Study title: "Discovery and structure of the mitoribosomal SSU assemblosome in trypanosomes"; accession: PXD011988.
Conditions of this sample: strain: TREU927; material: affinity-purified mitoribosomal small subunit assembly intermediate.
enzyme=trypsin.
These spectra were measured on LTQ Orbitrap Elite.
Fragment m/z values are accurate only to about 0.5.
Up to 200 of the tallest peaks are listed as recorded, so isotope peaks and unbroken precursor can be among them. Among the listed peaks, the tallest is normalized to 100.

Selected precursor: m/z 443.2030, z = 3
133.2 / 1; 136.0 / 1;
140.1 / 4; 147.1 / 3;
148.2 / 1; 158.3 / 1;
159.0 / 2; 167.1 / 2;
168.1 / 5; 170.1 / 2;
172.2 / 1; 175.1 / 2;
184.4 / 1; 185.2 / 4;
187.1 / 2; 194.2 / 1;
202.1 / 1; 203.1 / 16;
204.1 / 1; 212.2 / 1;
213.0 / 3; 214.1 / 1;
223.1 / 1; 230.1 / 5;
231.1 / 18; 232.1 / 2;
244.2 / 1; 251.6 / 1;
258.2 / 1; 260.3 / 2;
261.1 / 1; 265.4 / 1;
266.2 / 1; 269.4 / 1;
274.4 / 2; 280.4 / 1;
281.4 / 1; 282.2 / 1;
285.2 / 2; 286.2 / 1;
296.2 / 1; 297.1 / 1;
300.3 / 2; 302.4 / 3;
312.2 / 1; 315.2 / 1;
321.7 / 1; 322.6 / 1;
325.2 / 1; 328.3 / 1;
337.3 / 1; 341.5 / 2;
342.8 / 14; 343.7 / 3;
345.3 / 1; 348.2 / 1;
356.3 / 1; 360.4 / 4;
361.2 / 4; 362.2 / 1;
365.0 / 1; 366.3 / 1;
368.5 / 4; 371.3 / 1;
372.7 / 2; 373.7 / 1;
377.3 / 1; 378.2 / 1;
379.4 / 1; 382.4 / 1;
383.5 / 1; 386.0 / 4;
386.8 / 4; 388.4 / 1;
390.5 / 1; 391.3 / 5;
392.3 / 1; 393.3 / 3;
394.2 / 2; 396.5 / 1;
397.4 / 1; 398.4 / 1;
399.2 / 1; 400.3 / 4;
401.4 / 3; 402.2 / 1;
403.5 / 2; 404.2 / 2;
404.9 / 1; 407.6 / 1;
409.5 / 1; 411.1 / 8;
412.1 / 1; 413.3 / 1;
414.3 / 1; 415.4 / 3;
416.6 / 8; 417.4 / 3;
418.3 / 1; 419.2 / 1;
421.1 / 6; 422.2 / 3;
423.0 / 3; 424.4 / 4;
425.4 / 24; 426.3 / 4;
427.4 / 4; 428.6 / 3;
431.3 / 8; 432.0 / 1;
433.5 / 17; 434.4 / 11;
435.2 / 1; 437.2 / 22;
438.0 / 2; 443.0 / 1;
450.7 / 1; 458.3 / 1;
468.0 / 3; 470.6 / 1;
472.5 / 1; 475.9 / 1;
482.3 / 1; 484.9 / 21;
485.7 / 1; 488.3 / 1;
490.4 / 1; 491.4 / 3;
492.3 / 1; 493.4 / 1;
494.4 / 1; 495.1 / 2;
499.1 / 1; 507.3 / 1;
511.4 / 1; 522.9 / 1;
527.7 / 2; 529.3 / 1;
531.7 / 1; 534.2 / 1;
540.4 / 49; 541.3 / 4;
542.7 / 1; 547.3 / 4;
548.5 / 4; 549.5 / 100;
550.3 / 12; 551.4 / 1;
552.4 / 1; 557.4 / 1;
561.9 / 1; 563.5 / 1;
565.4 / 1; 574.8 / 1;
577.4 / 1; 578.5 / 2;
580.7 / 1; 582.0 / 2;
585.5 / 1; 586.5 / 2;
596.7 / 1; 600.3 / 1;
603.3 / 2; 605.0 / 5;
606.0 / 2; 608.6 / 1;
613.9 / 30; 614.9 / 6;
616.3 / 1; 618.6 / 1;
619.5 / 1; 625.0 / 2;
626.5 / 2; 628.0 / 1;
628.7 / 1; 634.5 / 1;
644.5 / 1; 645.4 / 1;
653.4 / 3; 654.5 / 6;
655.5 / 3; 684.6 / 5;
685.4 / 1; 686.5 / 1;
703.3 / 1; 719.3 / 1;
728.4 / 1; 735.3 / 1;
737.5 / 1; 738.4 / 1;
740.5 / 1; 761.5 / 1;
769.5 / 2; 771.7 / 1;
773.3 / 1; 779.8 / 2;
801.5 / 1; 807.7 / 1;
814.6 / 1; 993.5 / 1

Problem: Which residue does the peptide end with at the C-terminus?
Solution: Arginine, i.e. R.

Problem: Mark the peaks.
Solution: 175.1 is y(1), 361.2 is y(2), 547.3 is y(3), 342.8 is y(4)^2+, 411.1 is y(5)^2+, 484.9 is y(6)^2+, 549.5 is y(7)^2+, 613.9 is y(8)^2+, 231.1 is b(2), 391.3 is b(6)^2+, 540.4 is y(7)-H2O^2+, 203.1 is a(2), 437.2 is precursor-H2O^3+, 159.0 is imm. W, 362.2 is y(2) iso1

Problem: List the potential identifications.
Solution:
  TEEFHHWWR [99%]

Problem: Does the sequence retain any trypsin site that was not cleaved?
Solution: Missed sites: 0.

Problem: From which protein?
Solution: 50S ribosomal protein L17, putative (Tb08.11J15.1100, Q57YI7), residues 218 to 226.

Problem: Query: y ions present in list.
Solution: y1, y2, y3, y4, y5, y6, y7 and y8.

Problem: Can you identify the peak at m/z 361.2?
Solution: Ion y(2) is the peak at m/z 361.2: the last 2 residues (WR), charge 1+.